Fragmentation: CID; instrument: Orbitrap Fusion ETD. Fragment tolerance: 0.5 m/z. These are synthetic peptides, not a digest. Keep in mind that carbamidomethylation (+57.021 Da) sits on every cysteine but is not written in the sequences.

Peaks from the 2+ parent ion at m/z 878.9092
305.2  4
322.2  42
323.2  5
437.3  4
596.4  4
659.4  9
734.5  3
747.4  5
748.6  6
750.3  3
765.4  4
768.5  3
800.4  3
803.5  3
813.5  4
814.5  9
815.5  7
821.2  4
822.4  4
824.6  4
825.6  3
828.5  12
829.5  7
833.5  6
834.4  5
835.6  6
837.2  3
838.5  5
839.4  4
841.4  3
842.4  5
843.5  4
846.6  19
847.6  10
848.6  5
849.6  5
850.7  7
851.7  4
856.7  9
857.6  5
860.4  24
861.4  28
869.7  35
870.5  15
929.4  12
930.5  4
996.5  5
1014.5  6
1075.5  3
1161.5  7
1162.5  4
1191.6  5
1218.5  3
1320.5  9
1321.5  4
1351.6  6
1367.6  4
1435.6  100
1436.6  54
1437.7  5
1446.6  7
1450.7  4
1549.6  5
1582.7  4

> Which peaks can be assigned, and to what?
y2+ = 322.2, y3+ = 437.3, y6+ = 828.5, y8+ = 1014.5, y9+ = 1161.5, y10++ = 659.4, b4+ = 596.4, b6+ = 800.4, b7+ = 929.4, b9+ = 1191.6, b10+ = 1320.5, b11+ = 1435.6, b12+ = 1582.7, y2-NH3+ = 305.2, y8-H2O+ = 996.5, b8-NH3+ = 1075.5, precursor-H2O++ = 869.7, y6+ iso1 = 829.5, b7+ iso1 = 930.5, y9+ iso1 = 1162.5, b10+ iso1 = 1321.5, b11+ iso1 = 1436.6

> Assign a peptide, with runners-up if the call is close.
{"FYERFGEYVEDFR": "highly likely, 90%"}

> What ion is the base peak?
The signal at m/z 1435.6 corresponds to b11+, namely the first 11 residues (FYERFGEYVED), charge 1+.

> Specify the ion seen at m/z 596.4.
The ion at m/z 596.4 is b4+, corresponding to the first 4 residues (FYER), charge 1+.

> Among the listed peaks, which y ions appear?
y2, y3, y6, y8, y9 and y10.

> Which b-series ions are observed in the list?
b4, b6, b7, b9, b10, b11 and b12.